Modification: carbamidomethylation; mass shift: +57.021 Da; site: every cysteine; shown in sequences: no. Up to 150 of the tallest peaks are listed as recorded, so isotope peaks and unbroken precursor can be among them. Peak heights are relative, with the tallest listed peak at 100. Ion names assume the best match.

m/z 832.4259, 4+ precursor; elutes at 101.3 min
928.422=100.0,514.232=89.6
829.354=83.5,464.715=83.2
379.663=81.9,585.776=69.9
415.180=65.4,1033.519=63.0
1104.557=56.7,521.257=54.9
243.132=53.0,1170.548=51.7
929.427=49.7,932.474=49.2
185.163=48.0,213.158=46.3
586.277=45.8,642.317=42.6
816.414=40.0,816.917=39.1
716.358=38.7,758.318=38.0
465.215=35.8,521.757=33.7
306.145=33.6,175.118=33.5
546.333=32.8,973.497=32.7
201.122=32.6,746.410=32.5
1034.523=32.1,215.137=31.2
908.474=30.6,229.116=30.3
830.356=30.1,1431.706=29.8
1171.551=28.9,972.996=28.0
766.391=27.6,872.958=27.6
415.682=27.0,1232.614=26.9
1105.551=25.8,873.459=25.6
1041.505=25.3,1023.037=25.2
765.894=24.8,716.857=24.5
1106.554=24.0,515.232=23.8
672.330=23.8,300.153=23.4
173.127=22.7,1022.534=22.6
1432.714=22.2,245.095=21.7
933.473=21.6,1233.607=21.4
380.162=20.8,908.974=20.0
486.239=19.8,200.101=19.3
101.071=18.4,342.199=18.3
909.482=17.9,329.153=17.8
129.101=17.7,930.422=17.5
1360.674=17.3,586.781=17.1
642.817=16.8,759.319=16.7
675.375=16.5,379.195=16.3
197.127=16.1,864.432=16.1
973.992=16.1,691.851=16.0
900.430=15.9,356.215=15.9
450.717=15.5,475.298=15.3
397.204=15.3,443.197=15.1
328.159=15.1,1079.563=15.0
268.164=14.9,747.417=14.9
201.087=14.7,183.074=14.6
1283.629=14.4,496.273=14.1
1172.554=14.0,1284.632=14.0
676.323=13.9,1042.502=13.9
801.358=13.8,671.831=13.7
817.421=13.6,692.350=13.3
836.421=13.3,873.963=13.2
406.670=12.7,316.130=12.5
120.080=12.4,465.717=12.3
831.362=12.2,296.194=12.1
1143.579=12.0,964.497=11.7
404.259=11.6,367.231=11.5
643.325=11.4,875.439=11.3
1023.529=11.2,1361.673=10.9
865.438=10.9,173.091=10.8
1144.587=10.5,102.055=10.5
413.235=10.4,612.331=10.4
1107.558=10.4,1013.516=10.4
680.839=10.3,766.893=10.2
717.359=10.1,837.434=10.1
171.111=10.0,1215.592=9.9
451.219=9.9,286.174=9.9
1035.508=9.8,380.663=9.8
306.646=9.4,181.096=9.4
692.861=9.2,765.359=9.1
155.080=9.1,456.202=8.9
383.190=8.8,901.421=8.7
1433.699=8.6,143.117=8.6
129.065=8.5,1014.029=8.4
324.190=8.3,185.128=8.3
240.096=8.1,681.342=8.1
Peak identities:
y1 +R: 175.12
y3 +TK: 404.26
y4 +A: 475.30
y5 +A: 546.33
y6 +E: 675.38
y7 +A: 746.41
y9 +GE: 932.47
y10 +T: 1033.52
y11 +A: 1104.56
y12 +Q: 1232.61
y13 +Q: 1360.67
y13²⁺: 680.84
y14 +A: 1431.71
y14²⁺: 716.36
y15²⁺ +V: 765.89
y16²⁺ +T: 816.41
y17²⁺ +L: 872.96
y18²⁺ +A: 908.47
y19²⁺ +E: 973.00
y20²⁺ +V: 1022.53
y22²⁺ +EL: 1143.58
b3 +RGD: 329.15
b4 +N: 443.20
b5 +A: 514.23
b6²⁺ +P: 306.15
b7 +M[Oxidation]: 758.32
b7²⁺: 379.66
b8 +A: 829.35
b8²⁺: 415.18
b9 +V: 928.42
b9²⁺: 464.72
b10 +I: 1041.51
b10²⁺: 521.26
b11 +E: 1170.55
b11²⁺: 585.78
b12 +L: 1283.63
b12²⁺: 642.32
b13²⁺ +V: 691.85
y12-NH3: 1215.59
y13-H2O²⁺: 671.83
y13-NH3²⁺: 672.33
y20-H2O²⁺: 1013.52
b8-CH4SO: 765.36
b8-NH3²⁺: 406.67
b9-NH3²⁺: 456.20
b11-CH4SO: 1106.55
a5: 486.24
a8: 801.36
a9: 900.43
internal AV-CO: 143.12
internal AT-H2O: 155.08
internal AV: 171.11
internal AT: 173.09
internal TV-CO: 173.13
internal EA-H2O: 183.07
internal AL: 185.13
internal VI-CO: 185.16
internal LT-H2O: 197.13
internal AQ: 200.10
internal EA: 201.09
internal TV: 201.12
internal VI: 213.16
internal LT: 215.14
internal VE: 229.12
internal IE: 243.13
internal PM[Oxidation]: 245.10
internal ALT-H2O: 268.16
internal ALT: 286.17
internal VEA: 300.15
internal APM[Oxidation]: 316.13
internal VIE-H2O: 324.19
internal AQQ: 328.16
internal VIE: 342.20
internal IEL: 356.22
internal AVIE: 413.24
Q immonium: 101.07
E immonium: 102.06
b6²⁺ iso1: 306.65
b7²⁺ iso1: 380.16
b7²⁺ iso2: 380.66
b8²⁺ iso1: 415.68
b9²⁺ iso1: 465.22
b9²⁺ iso2: 465.72
b5 iso1: 515.23
b10²⁺ iso1: 521.76
b11²⁺ iso1: 586.28
b11²⁺ iso2: 586.78
b12²⁺ iso1: 642.82
y13²⁺ iso1: 681.34
b13²⁺ iso1: 692.35
y14²⁺ iso1: 716.86
y14²⁺ iso2: 717.36
y7 iso1: 747.42
b7 iso1: 759.32
y15²⁺ iso1: 766.39
y15²⁺ iso2: 766.89
y16²⁺ iso1: 816.92
y16²⁺ iso2: 817.42
b8 iso1: 830.36
b8 iso2: 831.36
y17²⁺ iso1: 873.46
y17²⁺ iso2: 873.96
y18²⁺ iso1: 908.97
y18²⁺ iso2: 909.48
b9 iso1: 929.43
b9 iso2: 930.42
y9 iso1: 933.47
y19²⁺ iso1: 973.50
y19²⁺ iso2: 973.99
y20²⁺ iso1: 1023.04
y10 iso1: 1034.52
b10 iso1: 1042.50
y11 iso1: 1105.55
b11-CH4SO iso1: 1107.56
b11 iso1: 1171.55
b11 iso2: 1172.55
y12 iso1: 1233.61
b12 iso1: 1284.63
y13 iso1: 1361.67
y14 iso1: 1432.71
Hits:
1) RGDNAPM[Oxidation]AVIELVEALTVAQQATGEAEAATKR (confident, 99%)
Elemental formula: C139H236N42O50S; Calculated monoisotopic mass: 3325.6936 Da; Explained intensity: 90%; Cleavages seen: 27 of 31; Residues the ladder does not order: R1-D3, G24-E25, T30-K31

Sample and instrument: Sampled organism(s): Streptomyces coelicolor A3(2). Recorded for this sample: strain: A3(2); material: 70S ribosome fraction; genotype: wild type; treatment: untreated. enzyme=trypsin. The fragmentation method was HCD, and the measurements were made on Q Exactive.